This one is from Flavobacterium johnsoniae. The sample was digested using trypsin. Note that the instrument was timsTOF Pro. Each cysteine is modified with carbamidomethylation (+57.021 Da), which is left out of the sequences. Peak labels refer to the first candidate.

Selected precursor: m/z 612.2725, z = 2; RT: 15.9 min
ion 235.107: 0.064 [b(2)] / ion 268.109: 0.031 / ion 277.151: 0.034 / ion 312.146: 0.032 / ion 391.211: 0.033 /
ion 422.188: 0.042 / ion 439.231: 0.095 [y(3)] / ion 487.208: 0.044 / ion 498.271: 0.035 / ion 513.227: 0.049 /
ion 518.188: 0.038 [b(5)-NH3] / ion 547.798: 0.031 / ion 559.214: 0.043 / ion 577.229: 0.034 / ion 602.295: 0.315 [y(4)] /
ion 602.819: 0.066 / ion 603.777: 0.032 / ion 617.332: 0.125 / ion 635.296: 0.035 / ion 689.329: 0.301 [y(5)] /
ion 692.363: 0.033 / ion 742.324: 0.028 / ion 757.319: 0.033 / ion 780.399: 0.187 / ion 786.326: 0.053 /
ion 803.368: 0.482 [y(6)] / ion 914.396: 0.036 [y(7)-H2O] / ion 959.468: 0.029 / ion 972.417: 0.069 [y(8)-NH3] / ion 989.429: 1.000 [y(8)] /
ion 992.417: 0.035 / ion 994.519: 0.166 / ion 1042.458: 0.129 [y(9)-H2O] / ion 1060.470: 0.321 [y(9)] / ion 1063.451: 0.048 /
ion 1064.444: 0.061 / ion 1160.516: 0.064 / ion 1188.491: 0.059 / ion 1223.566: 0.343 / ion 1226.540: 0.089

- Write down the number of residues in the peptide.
  10 residues long.

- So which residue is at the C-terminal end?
  Arginine, symbol R.

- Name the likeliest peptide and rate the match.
  1. YAGENSYYTR (prob. 99%)

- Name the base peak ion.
  The signal at m/z 989.429 corresponds to y(8), namely the last 8 residues (GENSYYTR), charge 1+.